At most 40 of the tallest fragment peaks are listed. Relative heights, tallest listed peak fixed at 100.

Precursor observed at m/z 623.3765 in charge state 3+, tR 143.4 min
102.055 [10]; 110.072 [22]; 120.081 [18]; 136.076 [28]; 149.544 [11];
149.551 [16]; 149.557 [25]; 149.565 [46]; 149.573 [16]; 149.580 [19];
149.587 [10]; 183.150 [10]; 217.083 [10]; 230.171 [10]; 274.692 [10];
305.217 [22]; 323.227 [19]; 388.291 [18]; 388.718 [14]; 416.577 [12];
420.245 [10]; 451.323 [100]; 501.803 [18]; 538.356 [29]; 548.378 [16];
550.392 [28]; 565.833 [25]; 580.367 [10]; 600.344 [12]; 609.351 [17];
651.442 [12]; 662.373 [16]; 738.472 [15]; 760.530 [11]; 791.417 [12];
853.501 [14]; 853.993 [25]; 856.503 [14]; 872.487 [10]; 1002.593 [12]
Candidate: (+304.21)-RGEELLQSLSK(+304.21)
Assignment confidence: 0.99
PTMs: a TMTpro tag on the N-terminus and a TMTpro tag on K11
Molecular formula: C69[13C]14H144N18[15N]4O25
Calculated mass: 1867.1024 Da
Matched intensity: 39%
Species: Mus musculus
Stretches of unproven order: R1-E4
Peak assignments:
y1 451.323
y2 538.356
y3 651.442
y4 738.472
b4^2 388.718
b6 1002.593
b6^2 501.803
b7^2 565.833
b8^2 609.351
b5-NH3 872.487
b8-H2O^2 600.344
imm(E) 102.055
cleaved tag 305.217

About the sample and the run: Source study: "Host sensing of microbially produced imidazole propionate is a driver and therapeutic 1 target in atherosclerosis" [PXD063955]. Sample from Mus musculus. Digestion enzyme: trypsin. Fragment spectra were generated by HCD and measured on Orbitrap Fusion.